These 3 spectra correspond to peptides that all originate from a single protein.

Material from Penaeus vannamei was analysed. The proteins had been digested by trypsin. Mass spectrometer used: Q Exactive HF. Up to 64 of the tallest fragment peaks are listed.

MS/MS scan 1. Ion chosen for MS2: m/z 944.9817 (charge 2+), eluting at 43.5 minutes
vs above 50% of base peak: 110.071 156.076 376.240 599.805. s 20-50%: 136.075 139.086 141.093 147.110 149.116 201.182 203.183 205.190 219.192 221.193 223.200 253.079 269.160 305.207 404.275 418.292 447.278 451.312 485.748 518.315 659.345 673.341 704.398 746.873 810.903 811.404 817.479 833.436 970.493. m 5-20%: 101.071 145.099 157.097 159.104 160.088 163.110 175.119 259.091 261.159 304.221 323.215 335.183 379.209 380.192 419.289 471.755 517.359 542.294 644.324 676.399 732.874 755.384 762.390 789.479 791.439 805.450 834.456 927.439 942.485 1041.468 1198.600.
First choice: [iTRAQ8plex]-AAGGSNAHLDFFQIH
ID confidence: almost certain
Other candidates: none
Annotated peaks: 156.08: y1, 599.81: b10^2, 110.07: H immonium, 673.34: b11^2, 485.75: b8^2, 811.40: b13^2 iso1, 833.44: b7, 810.90: b13^2, 269.16: y2, 746.87: b12^2, 447.28: b2, 970.49: b8, 1198.60: b10, 542.29: b9^2, 762.39: b6, 380.19: y3-NH3, 419.29: a2, 101.07: Q immonium, 379.21: y3-H2O

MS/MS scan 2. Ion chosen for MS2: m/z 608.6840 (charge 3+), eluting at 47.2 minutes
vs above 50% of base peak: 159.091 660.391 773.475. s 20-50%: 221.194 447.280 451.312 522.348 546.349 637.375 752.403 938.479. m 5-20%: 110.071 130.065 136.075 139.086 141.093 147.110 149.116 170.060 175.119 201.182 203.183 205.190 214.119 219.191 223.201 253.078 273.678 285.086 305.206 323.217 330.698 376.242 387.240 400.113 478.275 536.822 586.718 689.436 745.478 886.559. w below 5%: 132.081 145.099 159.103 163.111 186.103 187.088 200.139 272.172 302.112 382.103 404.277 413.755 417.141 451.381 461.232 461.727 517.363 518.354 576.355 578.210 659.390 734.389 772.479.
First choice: [iTRAQ8plex]-AAVNLIWDDAK[iTRAQ8plex]
ID confidence: almost certain
Other candidates: none
Annotated peaks: 660.39: b4, 773.48: b5, 159.09: W immonium, 451.31: y1, 447.28: b2, 938.48: y5, 637.38: y3, 546.35: b3, 752.40: y4, 522.35: y2, 886.56: b6, 376.24: b1, 745.48: a5, 302.11: int. WD, 461.23: y5-NH3^2, 518.35: a3, 734.39: y4-H2O

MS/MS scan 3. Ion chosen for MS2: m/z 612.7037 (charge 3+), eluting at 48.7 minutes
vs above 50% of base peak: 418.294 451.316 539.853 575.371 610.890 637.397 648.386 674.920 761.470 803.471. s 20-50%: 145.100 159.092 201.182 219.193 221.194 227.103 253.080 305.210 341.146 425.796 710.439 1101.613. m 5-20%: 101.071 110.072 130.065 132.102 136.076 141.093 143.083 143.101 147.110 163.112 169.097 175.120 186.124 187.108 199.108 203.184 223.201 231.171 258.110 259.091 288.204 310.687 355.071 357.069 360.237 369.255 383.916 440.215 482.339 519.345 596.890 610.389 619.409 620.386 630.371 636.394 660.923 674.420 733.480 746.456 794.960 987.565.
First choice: [iTRAQ8plex]-K[iTRAQ8plex]LLDAAQAADVL
ID confidence: almost certain
Other candidates: none
Annotated peaks: 674.92: b7^2, 610.89: b6^2, 539.85: b4^2, 575.37: b5^2, 803.47: b10^2, 710.44: b8^2, 305.21: cleaved tag, 425.80: b2^2, 482.34: b3^2, 369.26: b1^2, 132.10: y1, 101.07: Q immonium, 231.17: y2, 794.96: b10-NH3^2

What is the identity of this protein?
GH5 family protein GH5E (C7M84_015683, A0A423SQ44).

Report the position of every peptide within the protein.
KLLDAAQAADVL (168-179), AAVNLIWDDAK (194-204), AAGGSNAHLDFFQIH (319-333).

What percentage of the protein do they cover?
The coverage comes to 38 of 428 residues, or 9%.